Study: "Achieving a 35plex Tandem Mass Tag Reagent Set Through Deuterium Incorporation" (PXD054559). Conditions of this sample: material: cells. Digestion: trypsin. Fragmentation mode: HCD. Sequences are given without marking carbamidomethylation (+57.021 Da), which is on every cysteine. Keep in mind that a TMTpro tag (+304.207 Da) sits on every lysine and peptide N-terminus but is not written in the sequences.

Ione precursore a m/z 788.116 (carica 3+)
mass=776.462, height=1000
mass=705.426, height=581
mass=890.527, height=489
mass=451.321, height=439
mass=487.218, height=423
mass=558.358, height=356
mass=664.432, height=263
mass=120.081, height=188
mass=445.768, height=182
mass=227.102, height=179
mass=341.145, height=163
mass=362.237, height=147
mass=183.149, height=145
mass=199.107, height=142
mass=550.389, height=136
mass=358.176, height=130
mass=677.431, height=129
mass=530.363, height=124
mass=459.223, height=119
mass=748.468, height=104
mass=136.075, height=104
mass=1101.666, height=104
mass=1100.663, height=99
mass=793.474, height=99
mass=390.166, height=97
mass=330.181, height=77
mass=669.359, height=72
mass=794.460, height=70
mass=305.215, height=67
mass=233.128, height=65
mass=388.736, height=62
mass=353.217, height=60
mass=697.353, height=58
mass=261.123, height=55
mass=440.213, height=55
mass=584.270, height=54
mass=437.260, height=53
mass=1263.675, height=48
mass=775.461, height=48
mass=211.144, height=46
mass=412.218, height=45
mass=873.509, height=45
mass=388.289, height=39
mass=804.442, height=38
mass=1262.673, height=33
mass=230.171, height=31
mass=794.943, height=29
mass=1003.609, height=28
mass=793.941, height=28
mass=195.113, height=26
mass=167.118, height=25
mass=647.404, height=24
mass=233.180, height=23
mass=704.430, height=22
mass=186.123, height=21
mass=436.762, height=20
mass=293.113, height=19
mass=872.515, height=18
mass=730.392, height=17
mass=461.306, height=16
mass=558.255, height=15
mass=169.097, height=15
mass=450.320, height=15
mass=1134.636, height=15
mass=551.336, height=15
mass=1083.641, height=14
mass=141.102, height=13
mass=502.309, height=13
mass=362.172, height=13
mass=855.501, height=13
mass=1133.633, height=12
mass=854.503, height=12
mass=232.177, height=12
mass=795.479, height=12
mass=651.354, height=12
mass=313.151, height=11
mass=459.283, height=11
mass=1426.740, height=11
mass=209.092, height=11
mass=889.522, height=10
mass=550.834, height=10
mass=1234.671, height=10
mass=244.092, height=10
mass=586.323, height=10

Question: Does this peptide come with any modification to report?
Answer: Modifications to report: none.

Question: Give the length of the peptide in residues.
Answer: 16 residues long.

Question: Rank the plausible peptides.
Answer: GPVFAPPYEPLPENVK 0.99

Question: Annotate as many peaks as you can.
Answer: 120.08 (imm(F)) | 136.08 (imm(Y)) | 141.10 (int AP-CO) | 167.12 (int PP-CO) | 169.10 (int AP) | 183.15 (int PL-CO) | 195.11 (int PP) | 199.11 (int EP-CO) | 209.09 (int EP-H2O) | 211.14 (int PL) | 227.10 (int EP) | 233.13 (int PY-CO) | 244.09 (int EN) | 261.12 (int PY) | 293.11 (int YE) | 305.22 (tag ion) | 341.15 (int PEN) | 358.18 (int PPY) | 362.24 (b1+) | 390.17 (int PYE) | 436.76 (y5-H2O++) | 440.21 (int PENV) | 445.77 (y5++) | 451.32 (y1+) | 487.22 (int PPYE) | 502.31 (y6++) | 530.36 (a3+) | 550.39 (y2+) | 550.83 (y7++) | 558.36 (b3+) | 584.27 (int PPYEP) | 647.40 (y3-NH3+) | 664.43 (y3+) | 677.43 (a4+) | 697.35 (int PPYEPL) | 705.43 (b4+) | 748.47 (a5+) | 775.46 (y4-H2O+) | 776.46 (b5+) | 793.47 (y4+) | 793.94 (y11++) | 855.50 (b6-H2O+) | 872.52 (y5-H2O+) | 873.51 (b6+) | 890.53 (y5+) | 1003.61 (y6+) | 1083.64 (y7-NH3+) | 1100.66 (y7+) | 1101.67 (y7+ 13C) | 1133.63 (b8+) | 1134.64 (b8+ 13C) | 1234.67 (a9+) | 1262.67 (b9+) | 1263.68 (b9+ 13C)